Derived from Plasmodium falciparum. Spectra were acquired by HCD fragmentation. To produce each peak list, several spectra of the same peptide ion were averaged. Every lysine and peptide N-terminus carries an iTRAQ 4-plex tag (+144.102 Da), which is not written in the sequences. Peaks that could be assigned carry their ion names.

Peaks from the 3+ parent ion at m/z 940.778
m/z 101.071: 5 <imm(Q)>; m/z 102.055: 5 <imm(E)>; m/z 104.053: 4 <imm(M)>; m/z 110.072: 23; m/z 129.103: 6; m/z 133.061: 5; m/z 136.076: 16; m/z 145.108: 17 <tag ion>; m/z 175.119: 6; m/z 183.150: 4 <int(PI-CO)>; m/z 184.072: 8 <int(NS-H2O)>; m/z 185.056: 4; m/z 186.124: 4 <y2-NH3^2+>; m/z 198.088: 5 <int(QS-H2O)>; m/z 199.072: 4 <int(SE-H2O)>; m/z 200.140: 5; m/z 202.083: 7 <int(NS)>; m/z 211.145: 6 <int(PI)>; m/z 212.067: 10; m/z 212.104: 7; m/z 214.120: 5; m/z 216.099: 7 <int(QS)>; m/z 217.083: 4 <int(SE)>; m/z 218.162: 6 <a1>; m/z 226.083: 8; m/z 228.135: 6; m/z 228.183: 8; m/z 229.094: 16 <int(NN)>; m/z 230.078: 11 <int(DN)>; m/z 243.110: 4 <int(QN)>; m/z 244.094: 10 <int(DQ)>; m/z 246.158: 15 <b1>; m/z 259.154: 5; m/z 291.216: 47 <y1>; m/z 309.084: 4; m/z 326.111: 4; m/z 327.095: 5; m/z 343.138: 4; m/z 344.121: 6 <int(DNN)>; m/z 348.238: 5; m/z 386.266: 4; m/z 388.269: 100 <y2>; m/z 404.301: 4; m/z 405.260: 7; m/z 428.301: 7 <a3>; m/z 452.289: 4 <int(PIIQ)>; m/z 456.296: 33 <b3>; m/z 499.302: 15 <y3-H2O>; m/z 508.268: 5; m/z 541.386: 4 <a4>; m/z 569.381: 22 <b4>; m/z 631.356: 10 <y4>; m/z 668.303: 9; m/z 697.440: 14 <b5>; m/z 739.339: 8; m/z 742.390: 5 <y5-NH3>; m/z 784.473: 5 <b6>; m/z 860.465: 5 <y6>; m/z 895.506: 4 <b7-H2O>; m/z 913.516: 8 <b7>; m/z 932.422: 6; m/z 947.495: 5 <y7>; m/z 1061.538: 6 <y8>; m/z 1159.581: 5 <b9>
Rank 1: TPIIQSEMDNNDQENSTQNEPK
Match probability: 0.99
Explained intensity: 72%
Backbone bonds with an ion: 13 of 21